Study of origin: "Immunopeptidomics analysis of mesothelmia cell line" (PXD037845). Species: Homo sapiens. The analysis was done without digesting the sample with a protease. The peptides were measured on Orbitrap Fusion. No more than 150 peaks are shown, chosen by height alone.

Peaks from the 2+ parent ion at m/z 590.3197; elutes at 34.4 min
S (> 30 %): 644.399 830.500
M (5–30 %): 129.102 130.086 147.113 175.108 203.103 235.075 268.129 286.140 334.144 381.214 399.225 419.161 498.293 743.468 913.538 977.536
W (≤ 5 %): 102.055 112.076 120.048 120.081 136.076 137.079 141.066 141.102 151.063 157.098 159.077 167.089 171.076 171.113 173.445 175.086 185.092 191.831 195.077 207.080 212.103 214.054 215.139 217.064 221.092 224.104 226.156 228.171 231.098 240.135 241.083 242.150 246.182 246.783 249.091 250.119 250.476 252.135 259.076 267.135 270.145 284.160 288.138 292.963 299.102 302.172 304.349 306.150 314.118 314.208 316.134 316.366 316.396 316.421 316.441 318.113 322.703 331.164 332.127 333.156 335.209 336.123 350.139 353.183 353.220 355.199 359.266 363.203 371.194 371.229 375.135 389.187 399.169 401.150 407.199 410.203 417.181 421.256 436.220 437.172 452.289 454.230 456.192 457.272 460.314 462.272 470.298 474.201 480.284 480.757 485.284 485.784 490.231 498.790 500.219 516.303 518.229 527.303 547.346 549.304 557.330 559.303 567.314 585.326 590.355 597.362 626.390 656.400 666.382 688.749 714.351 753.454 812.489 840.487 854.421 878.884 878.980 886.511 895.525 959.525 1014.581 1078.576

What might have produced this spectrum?
TTM(ox)SVPSTLVK, 99%

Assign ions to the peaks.
y6 (644.399) | y8 (830.500) | y9-CH4SO (913.538) | y9 (977.536) | PSTL internal (399.225) | PSTLV internal (498.293) | y7 (743.468) | y1-NH3 (130.086) | a2 (175.108) | b2 (203.103) | b4-H2O (419.161) | b3-CH4SO (286.140) | M(ox)SV internal (334.144) | M(ox)S internal (235.075) | y1 (147.113) | y1-H2O (129.102) | y6(2+) (322.703) | y5 (547.346) | y4 (460.314) | y8-H2O (812.489) | b2-H2O (185.092) | y6-H2O (626.390) | y2 (246.182) | M(ox)S-H2O internal (217.064) | TM(ox) internal (249.091) | M(ox)SV-H2O internal (316.134) | y3 (359.266) | TM(ox)S-H2O internal (318.113) | b5-H2O (518.229) | b4 (437.172) | b3-H2O (332.127) | b3 (350.139) | TM(ox)S internal (336.123) | M(ox)S-CO internal (207.080) | y9-H2O (959.525) | y2-H2O (228.171) | TL internal (215.139) | y9-NH3(2+) (480.757) | y10-CH4SO (1014.581) | y10 (1078.576) | SVP internal (284.160) | SVPS internal (371.194) | TLV internal (314.208) | STL internal (302.172)